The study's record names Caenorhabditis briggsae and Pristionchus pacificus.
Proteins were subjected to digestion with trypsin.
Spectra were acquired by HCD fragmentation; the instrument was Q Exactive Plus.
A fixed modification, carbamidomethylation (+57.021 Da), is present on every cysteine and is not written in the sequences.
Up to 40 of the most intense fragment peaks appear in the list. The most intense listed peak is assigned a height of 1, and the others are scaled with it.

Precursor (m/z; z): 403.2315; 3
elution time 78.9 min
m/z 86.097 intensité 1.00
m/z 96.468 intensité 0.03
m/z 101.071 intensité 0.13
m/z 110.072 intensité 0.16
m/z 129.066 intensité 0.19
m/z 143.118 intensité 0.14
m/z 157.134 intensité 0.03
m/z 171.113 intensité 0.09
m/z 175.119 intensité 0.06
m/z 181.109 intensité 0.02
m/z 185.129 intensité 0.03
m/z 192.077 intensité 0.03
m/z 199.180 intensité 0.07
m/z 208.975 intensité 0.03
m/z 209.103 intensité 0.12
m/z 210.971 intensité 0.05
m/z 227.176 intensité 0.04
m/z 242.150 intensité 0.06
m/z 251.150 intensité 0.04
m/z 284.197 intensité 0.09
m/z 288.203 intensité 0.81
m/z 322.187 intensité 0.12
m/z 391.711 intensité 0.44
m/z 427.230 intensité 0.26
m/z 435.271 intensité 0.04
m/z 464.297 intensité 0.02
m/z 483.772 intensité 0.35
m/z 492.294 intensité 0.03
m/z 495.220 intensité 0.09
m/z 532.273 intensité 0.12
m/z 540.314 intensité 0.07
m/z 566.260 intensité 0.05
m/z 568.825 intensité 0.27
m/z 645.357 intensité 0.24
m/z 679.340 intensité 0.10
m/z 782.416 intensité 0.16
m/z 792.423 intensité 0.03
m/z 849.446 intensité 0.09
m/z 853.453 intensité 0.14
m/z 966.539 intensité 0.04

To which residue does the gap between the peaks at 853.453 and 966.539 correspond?
The step is 113.086; leucine or isoleucine (L/I) has residue mass 113.084 and matches it.

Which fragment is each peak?
175.119 [y1 +R] | 288.203 [y2 +L] | 532.273 [y4 +ED] | 645.357 [y5 +L] | 782.416 [y6 +H] | 391.711 [y6²⁺] | 853.453 [y7 +A] | 427.230 [y7²⁺] | 966.539 [y8 +L] | 483.772 [y8²⁺] | 540.314 [y9²⁺ +I] | 568.825 [y10²⁺ +G] | 129.066 [b2 +AG] | 242.150 [b3 +I] | 101.071 [a2] | 143.118 [internal GI-CO] | 157.134 [internal LA-CO] | 171.113 [internal GI] | 181.109 [internal AH-CO] | 185.129 [internal LA] | 199.180 [internal IL-CO] | 209.103 [internal AH] | 227.176 [internal IL] | 251.150 [internal HL] | 284.197 [internal GIL] | 322.187 [internal LAH] | 435.271 [internal ILAH] | 495.220 [internal HLED] | 86.097 [immonium L/I] | 110.072 [immonium H]

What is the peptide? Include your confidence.
AGILAHLEDLR
Certainty: 0.99

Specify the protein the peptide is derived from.
Unc-54 (WBGene00117763, A0A2A6B7G8, Pristionchus pacificus), residues 780 to 790.

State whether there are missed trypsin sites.
Missed sites: 0.

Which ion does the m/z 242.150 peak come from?
The peak at m/z 242.150 is b3: the first 3 residues (AGI), charge 1+.

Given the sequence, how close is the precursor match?
The error is +0.5 ppm, given a calculated m/z of 403.2313.